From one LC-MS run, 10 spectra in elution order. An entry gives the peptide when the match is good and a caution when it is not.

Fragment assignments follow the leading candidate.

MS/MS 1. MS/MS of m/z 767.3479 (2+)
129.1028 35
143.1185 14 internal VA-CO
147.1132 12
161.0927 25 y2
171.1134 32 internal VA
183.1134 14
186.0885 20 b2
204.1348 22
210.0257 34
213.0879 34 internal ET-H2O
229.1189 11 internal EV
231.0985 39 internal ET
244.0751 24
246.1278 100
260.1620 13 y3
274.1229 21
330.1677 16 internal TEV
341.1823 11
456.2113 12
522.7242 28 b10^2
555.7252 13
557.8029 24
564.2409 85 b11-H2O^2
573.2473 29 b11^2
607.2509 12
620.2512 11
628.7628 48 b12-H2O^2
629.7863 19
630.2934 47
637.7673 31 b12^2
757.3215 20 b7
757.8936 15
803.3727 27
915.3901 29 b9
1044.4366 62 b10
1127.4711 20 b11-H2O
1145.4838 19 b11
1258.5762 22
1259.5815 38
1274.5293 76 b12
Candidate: NANDRADSAETEVAA
Probability: 0.99
Mods: none | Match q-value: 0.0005

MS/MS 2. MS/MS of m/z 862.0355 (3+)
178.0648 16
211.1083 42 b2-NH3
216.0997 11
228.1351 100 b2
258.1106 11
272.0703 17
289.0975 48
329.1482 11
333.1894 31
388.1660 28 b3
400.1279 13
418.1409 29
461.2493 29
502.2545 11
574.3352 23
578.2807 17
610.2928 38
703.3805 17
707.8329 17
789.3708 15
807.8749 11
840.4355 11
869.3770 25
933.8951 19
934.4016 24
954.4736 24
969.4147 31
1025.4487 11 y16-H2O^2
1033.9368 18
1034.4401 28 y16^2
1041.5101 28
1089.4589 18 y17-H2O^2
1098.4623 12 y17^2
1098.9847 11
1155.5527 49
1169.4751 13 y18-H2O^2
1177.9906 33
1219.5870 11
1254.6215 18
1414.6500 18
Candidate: LNC[+57.0215]QHIC[+57.0215]RESNN[+0.9840]GIPMC[+57.0215]YC[+57.0215]R as its M+1 isotope
Probability: 0.20
Alternative assignments: LNC[+57.0215]QHIC[+57.0215]RESN[+0.9840]NGIPMC[+57.0215]YC[+57.0215]R as its M+1 isotope (confidence 0.05)

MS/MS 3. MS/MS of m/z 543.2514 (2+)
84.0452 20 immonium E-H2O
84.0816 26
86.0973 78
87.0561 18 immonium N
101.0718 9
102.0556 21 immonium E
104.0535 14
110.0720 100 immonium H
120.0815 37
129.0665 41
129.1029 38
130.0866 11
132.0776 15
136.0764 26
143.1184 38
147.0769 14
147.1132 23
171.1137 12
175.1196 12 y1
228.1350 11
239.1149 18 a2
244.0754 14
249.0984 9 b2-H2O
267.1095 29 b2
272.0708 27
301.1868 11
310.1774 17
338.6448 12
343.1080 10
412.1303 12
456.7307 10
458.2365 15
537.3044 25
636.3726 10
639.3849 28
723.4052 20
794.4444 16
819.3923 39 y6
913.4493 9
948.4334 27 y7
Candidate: HEGWTNWR
Probability: 0.60

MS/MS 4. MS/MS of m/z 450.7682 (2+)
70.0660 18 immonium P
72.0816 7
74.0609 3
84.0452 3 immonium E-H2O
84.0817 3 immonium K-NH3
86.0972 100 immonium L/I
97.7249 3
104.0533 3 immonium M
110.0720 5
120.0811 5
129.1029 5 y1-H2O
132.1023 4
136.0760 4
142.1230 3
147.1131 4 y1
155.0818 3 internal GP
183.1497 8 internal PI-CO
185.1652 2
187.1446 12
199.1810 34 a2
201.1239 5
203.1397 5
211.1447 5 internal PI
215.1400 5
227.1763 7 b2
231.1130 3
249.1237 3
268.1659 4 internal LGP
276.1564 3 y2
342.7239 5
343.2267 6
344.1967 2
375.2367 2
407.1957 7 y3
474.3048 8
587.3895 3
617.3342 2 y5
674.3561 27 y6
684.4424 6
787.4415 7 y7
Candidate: LLGPIMEK
Probability: 0.99
Mods: none | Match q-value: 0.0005

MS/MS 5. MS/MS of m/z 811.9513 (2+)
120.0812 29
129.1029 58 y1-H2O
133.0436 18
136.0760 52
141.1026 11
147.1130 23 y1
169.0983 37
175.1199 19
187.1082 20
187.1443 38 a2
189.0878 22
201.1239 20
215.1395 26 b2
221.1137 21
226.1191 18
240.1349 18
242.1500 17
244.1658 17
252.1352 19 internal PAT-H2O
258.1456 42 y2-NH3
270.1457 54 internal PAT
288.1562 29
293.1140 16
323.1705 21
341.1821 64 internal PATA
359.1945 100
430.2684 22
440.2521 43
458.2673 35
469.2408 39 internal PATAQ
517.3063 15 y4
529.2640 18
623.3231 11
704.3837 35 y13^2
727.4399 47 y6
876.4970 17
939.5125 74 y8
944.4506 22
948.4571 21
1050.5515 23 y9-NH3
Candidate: TLPATAQPDPIEIQK as its M+1 isotope
Probability: 0.90
Mods: none | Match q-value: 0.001

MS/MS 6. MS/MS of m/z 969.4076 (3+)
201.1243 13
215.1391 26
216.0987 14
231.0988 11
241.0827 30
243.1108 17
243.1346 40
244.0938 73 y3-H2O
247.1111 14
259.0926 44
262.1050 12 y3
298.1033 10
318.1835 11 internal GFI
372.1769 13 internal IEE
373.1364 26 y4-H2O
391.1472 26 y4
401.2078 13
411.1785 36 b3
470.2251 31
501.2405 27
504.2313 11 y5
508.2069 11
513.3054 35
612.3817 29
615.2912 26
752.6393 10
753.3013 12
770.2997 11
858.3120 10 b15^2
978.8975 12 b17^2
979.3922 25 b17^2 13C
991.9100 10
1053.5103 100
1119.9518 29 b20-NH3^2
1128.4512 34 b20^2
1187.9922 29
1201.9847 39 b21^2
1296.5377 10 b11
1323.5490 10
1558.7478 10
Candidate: SWHPDHFTC[+57.0215]AGC[+57.0215]GDSLQNQGFIEEGG
Probability: 0.90
Mods: carbamidomethylation on C9 and carbamidomethylation on C12 | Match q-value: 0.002

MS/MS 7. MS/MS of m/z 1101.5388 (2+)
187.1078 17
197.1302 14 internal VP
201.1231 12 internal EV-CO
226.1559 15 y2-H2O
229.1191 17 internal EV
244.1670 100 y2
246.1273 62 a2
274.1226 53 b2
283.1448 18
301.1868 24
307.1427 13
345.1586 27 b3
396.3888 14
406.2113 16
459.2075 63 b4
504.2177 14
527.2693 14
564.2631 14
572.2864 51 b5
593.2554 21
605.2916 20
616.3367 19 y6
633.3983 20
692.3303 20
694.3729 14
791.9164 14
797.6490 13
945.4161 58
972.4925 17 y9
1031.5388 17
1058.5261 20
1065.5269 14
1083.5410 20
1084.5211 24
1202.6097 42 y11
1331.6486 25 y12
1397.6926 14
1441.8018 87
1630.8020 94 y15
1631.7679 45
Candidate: C[+57.0215]IANIGNQEMVDQLGSEVPK
Probability: 0.90
Mods: carbamidomethylation on C1 | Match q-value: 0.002

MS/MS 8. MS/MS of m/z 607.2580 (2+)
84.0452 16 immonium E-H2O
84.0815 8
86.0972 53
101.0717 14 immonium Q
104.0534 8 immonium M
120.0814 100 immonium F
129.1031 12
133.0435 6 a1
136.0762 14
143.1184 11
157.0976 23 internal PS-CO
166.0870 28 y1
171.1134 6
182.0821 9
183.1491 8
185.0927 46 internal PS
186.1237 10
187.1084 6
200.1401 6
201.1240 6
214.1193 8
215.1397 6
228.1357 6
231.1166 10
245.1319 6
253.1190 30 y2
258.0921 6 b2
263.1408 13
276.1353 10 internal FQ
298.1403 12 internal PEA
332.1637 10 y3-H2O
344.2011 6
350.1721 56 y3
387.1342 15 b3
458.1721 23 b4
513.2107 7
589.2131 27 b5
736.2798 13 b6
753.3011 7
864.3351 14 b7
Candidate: C[+57.0215]PEAMFQPSF
Probability: 0.99
Mods: carbamidomethylation on C1 | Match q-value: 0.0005

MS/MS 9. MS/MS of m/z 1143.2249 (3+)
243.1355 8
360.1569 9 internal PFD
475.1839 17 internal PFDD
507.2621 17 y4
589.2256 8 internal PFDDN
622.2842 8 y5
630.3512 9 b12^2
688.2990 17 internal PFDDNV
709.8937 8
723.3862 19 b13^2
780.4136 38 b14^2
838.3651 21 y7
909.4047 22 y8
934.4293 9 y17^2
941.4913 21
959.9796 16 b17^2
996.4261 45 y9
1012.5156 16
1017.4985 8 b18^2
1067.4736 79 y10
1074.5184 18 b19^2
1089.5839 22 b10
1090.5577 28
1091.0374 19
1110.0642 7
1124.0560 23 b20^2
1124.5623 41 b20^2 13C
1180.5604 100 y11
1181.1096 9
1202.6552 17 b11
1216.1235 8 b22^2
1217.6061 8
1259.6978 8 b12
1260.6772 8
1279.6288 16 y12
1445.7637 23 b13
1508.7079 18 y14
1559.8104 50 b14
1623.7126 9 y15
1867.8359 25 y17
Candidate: VNGHTRPVLDLGWNPFDDNVIASASEDC[+57.0215]SIK as its M+1 isotope
Probability: 0.99
Mods: carbamidomethylation on C28 | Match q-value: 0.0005

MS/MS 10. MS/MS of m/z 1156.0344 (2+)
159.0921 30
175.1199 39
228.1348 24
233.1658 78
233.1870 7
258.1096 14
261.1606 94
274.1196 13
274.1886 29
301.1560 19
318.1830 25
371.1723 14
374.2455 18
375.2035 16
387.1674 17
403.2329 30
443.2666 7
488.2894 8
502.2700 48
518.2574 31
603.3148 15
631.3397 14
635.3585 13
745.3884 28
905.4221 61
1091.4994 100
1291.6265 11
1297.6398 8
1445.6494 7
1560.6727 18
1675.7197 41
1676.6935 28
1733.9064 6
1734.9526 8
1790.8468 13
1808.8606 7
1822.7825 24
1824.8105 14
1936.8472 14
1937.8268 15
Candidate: no peptide assigned

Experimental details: The sample under study is from Nematostella vectensis. Three female polyps per tube frozen in liquid nitrogen, lysed in 8 M urea/400 mM ammonium bicarbonate, centrifuged, BCA assay; 10 µg protein analysed by LC-MS/MS on Q Exactive Plus, label-free quantification, technical triplicates. Conditions of this sample: material: whole polyps (3 females pooled); strain: North Carolina population; treatment: control (20 °C, normal conditions). The protease here was trypsin. Fragmentation | HCD.